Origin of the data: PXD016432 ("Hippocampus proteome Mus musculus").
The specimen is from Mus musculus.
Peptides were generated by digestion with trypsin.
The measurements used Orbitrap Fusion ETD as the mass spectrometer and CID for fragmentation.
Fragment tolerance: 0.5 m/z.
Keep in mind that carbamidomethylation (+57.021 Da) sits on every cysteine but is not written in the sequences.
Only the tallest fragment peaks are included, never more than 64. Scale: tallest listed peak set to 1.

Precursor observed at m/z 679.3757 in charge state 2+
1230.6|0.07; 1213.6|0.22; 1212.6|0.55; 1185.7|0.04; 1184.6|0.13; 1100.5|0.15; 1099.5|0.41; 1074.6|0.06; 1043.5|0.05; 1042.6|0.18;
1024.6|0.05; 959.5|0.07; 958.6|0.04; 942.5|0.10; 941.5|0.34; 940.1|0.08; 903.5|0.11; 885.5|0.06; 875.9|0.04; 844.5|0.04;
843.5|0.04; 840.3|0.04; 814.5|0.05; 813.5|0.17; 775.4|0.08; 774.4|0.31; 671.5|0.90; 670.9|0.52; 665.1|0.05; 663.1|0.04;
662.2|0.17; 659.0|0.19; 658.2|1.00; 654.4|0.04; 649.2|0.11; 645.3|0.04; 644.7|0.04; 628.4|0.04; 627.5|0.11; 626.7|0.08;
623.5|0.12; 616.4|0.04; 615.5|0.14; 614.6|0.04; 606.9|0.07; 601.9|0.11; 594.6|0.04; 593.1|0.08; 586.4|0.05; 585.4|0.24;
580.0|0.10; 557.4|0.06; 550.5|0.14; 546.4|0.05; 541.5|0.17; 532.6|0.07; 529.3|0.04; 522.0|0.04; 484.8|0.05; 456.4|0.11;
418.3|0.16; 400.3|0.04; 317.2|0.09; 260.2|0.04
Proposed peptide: [Carbamyl]-LKDDEVAQLRK
Posterior probability: 80%
Precursor neutral mass: 1356.737 Da
What each peak is: y8-NH3 941.5, y5 615.5, y10-NH3 1184.6, y10-NH3 isotope 1185.7, y8 958.6, y7 843.5, b3 400.3, y5 isotope 616.4